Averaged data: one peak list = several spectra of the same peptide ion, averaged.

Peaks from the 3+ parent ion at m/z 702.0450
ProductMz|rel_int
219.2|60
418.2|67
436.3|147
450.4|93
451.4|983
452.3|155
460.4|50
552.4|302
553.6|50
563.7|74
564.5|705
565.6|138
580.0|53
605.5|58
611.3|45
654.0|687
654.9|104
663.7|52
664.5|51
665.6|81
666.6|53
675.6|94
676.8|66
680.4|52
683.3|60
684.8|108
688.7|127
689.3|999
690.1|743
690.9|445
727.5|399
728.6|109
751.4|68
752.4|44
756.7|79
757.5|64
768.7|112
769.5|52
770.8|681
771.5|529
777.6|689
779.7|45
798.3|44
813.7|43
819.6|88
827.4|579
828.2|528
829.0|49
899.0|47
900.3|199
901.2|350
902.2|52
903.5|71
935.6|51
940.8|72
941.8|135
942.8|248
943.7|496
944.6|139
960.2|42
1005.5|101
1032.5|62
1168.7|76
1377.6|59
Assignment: [iTRAQ8plex]-IEQDIEC[Carbamidomethyl]GGAYIK[iTRAQ8plex]
Assignment confidence: 0.99
Mods: an iTRAQ 8-plex tag on the N-terminus, carbamidomethylation on C7 and an iTRAQ 8-plex tag on K13; Formula: C78[13C]14H150N22[15N]2O29S; Monoisotopic mass: 2103.1132 Da; Backbone bonds with an ion: 9 of 12; Species: Arabidopsis thaliana; Order taken from the database: D4-I5, C7-G9
Matched peaks:
m/z 451.4: y1
m/z 564.5: y2
m/z 727.5: y3
m/z 779.7: y11++
m/z 418.2: b1
m/z 675.6: b3
m/z 903.5: b5
m/z 1032.5: b6
m/z 654.0: b9++
m/z 1377.6: b10
m/z 689.3: b10++
m/z 770.8: b11++
m/z 827.4: b12++
m/z 680.4: b10-H2O++
m/z 452.3: y1 M+1
m/z 565.6: y2 M+1
m/z 728.6: y3 M+1

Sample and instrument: Species sampled: Arabidopsis thaliana. Dissociation method: CID. MS2 resolution: low (0.5 m/z tolerance).